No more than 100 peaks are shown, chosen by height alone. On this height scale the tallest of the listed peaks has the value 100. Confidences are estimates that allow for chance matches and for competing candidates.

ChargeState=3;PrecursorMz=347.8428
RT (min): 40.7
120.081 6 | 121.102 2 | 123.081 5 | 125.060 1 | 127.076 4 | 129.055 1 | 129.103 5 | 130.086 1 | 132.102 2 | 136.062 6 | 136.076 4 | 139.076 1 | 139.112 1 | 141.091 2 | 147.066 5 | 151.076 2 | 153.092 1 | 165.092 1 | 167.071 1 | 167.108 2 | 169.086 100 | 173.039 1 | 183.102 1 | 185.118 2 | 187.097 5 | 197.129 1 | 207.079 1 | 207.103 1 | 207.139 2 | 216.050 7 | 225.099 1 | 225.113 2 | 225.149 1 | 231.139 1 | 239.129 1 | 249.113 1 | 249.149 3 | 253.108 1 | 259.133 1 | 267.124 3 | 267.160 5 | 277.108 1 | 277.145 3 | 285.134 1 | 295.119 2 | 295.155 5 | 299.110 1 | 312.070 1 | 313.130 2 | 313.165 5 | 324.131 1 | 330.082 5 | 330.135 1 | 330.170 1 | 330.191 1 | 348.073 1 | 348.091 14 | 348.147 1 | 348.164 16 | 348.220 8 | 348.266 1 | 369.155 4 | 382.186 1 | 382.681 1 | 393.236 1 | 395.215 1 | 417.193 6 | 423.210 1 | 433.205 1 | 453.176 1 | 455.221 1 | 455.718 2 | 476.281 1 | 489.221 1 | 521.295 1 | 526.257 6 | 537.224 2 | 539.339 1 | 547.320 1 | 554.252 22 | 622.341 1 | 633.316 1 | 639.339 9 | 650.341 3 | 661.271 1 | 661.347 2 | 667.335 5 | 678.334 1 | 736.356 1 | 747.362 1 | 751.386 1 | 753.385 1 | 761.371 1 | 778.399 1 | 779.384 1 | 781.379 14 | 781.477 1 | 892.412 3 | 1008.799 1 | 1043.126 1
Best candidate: MERHINEI, probability 0.99
Modifications: none; Formula: C43H72N14O14S; Calculated monoisotopic mass: 1040.5073 Da; Precursor error: -0.7 ppm; Intensity explained: 21%; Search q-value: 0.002; Organism: Homo sapiens
Annotation: y1 (132.102), b6-H2O²⁺ (382.186), b6-NH3²⁺ (382.681), b3 (417.193), int(ERH) (423.210), b7²⁺ (455.718), int(RHIN) (521.295), a4 (526.257), b4-NH3 (537.224), b4 (554.252), a5 (639.339), b5 (667.335), a6 (753.385), b6 (781.379), b7-H2O (892.412)

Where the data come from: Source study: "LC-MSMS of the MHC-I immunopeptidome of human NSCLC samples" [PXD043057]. Origin (species): Homo sapiens. Conditions of this sample: material: lung tumor tissue; clinical group: non-small cell lung carcinoma; extract: MHC class I immunoprecipitation (W6/32), eluted peptides. Data were acquired on peptides that had not been treated with a protease. Instrument | orbitrap.